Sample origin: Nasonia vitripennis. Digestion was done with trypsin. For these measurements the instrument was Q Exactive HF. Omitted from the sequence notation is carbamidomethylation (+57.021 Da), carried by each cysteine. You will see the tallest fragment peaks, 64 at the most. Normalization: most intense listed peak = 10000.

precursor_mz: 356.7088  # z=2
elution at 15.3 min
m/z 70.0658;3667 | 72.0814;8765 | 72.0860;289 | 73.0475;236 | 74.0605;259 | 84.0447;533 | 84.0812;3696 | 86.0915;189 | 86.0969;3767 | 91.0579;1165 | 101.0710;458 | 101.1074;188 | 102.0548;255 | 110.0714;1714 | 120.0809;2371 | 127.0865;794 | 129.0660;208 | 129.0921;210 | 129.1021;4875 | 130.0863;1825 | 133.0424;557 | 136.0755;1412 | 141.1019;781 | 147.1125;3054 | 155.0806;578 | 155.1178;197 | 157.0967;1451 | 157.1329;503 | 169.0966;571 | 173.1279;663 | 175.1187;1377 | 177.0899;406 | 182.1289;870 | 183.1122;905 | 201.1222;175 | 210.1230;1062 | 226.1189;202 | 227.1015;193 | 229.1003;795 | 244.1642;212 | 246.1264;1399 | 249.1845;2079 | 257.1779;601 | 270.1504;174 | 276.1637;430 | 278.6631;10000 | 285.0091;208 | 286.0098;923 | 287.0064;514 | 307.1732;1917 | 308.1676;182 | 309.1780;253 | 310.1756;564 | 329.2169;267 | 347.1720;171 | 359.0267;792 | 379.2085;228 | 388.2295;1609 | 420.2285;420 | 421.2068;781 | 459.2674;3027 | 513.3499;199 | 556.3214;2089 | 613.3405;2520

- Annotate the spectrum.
  175.1187: y1 | 388.2295: y3 | 459.2674: y4 | 556.3214: y5 | 278.6631: y5++ | 613.3405: y6 | 307.1732: y6++ | 157.0967: b2 | 270.1504: y5-NH3++ | 129.1021: a2 | 127.0865: internal-GP-CO | 141.1019: internal-PA-CO | 155.0806: internal-GP | 169.0966: internal-PA | 226.1189: internal-GPA | 70.0658: imm(P) | 72.0814: imm(V)

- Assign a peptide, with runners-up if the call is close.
  VGPANVR
Certainty: 98%